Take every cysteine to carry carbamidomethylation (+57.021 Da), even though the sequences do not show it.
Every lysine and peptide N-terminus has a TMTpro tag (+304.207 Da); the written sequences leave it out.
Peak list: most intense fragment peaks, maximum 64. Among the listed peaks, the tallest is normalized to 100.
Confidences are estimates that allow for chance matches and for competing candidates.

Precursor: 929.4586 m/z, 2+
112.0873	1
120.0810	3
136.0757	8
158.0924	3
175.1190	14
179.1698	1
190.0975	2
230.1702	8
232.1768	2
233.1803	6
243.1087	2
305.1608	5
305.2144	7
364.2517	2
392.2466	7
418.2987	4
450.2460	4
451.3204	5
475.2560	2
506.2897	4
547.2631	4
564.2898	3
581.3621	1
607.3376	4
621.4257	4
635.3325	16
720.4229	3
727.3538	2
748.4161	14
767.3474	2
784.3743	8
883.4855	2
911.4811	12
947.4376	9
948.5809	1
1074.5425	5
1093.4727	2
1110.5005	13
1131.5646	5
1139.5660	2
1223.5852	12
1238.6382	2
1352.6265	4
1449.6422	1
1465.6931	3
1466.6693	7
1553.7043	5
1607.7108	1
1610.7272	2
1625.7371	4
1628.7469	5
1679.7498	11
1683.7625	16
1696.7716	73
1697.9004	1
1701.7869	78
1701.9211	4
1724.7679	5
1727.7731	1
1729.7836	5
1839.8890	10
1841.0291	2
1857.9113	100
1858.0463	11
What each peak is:
mz,ion
175.12,y1
450.25,y4
564.29,y5
727.35,y6
784.37,y7
947.44,y8
1110.50,y9
1223.59,y10
1352.63,y11
1466.67,y12
392.25,b1
506.29,b2
635.33,b3
748.42,b4
911.48,b5
1074.54,b6
1131.56,b7
1465.69,b10
158.09,y1-NH3
305.16,y2-NH3
547.26,y5-NH3
767.35,y7-NH3
1093.47,y9-NH3
1449.64,y12-NH3
364.25,a1
607.34,a3
720.42,a4
883.49,a5
1857.91,parent
243.11,internal NGA
112.09,R-NH3 immonium
120.08,F immonium
136.08,Y immonium
305.21,cleaved tag
Leading candidate: SNEIYYGYNGAFR
P(correct): 99%
Share of listed intensity explained: 51% | Bonds covered: 11 of 12 | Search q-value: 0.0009 | Neutral mass: 1856.903 Da | Peptide ends: one end was not made by the enzyme

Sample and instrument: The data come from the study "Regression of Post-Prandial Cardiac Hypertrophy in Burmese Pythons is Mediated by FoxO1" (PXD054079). Organism: Python bivittatus. Conditions of this sample: material: heart ventricle tissue; mixed: pooled feeding timepoints (TMT multiplex). enzyme=trypsin. The data come from Q Exactive HF-X. Peaks come from MaxQuant's processed lists, in which most multiply charged fragments are given as 1+.